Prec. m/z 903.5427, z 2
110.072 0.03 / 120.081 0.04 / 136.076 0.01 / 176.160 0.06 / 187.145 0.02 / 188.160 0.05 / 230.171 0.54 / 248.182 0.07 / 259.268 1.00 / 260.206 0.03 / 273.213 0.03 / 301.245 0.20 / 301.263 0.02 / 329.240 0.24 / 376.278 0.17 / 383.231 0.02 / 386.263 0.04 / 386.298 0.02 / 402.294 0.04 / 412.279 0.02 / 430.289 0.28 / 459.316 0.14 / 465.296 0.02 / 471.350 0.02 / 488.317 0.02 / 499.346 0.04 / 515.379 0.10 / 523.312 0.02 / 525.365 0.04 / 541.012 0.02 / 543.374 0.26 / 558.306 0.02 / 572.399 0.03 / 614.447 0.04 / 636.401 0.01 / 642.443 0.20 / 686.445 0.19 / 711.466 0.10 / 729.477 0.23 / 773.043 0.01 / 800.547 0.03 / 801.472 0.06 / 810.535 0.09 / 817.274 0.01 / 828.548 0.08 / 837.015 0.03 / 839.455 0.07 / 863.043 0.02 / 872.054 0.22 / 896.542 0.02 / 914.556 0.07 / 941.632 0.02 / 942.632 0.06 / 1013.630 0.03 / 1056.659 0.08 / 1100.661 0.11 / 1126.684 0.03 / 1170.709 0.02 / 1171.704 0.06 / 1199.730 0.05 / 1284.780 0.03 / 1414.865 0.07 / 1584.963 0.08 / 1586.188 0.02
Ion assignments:
- y1, 376.278
- y2, 523.312
- y3, 636.401
- b1, 329.240
- b2, 430.289
- b3, 543.374
- b4, 642.443
- b5, 729.477
- b6, 828.548
- b7, 941.632
- b8, 1056.659
- b9, 1170.709
- y2-CH4SO, 459.316
- y3-CH4SO, 572.399
- y4-CH4SO, 686.445
- y5-CH4SO, 801.472
- y6-CH4SO, 914.556
- y7-CH4SO, 1013.630
- y8-CH4SO, 1100.661
- y9-CH4SO, 1199.730
- b2-H2O, 412.279
- b3-H2O, 525.365
- b5-H2O, 711.466
- b6-H2O, 810.535
- a1, 301.245
- a2, 402.294
- a3, 515.379
- a4, 614.447
- a6, 800.547
- cleaved tag, 230.171
Top hit: (tmt)-VTIVSVIDNLM(ox)K(tmt)
Assignment confidence: 99%
Also possible: none
Chemical formula: C75[13C]8H146N16[15N]2O23S; Monoisotopic mass: 1805.0738 Da; Precursor mass error: -1.6 ppm; Explained intensity: 60%; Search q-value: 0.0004; From protein: N-acetyl-gamma-glutamyl-phosphate reductase (argC, P23715); Location: 305-316; Taxon: Bacillus subtilis

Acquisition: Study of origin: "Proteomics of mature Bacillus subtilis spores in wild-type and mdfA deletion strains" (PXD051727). The sample was sourced from Bacillus subtilis PY79. Conditions of this sample: strain: PY79; material: mature spores; extract: high pH reversed-phase peptide fraction; fraction: 7. Cleavage enzyme: trypsin. Recorded on Orbitrap Fusion.